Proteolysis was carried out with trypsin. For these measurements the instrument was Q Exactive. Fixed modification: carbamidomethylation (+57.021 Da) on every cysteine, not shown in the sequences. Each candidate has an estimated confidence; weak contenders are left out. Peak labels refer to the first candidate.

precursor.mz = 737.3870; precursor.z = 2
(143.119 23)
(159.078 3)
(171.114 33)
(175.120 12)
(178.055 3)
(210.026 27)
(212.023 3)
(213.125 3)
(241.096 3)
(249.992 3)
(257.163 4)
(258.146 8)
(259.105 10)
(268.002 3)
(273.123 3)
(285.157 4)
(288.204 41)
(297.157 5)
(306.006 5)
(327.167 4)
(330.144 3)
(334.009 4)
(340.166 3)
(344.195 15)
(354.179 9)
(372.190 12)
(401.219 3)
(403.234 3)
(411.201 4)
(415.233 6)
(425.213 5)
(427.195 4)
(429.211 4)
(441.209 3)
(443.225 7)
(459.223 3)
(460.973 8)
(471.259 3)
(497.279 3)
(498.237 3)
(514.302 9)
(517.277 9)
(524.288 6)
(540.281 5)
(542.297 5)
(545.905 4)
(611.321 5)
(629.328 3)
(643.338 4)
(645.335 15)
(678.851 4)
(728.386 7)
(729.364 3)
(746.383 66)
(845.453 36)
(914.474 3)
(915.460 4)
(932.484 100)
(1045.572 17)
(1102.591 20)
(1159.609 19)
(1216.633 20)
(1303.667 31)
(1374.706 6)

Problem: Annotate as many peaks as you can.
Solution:
ion	m/z
y8	932.484
y6	746.383
y2	288.204
y7	845.453
b2	171.114
y13	1303.667
a2	143.119
y12	1216.633
y10	1102.591
y11	1159.609
y9	1045.572
a5	344.195
y5	645.335
y1	175.120
b5	372.190
internal SGGG	259.105
y4	517.277
b5-H2O	354.179
a7	514.302
b3	258.146
internal VTQN	443.225
b7-H2O	524.288
y14	1374.706
b8-H2O	611.321
b7	542.297
b4-H2O	297.157
internal GGGL	285.157
y13-H2O^2	643.338
y8-NH3	915.460
b6-H2O	411.201
y14-H2O^2	678.851
b6	429.211
internal AS	159.078
b8	629.328
y6-NH3	729.364
a6	401.219
y3	403.234
y8-H2O	914.474
internal ASGG	273.123

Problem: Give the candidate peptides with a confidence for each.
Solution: VASGGGLSVTQNDIR (near certain, 99%)

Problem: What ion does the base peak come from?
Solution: m/z 932.484 is y8: the last 8 residues (SVTQNDIR), charge 1+.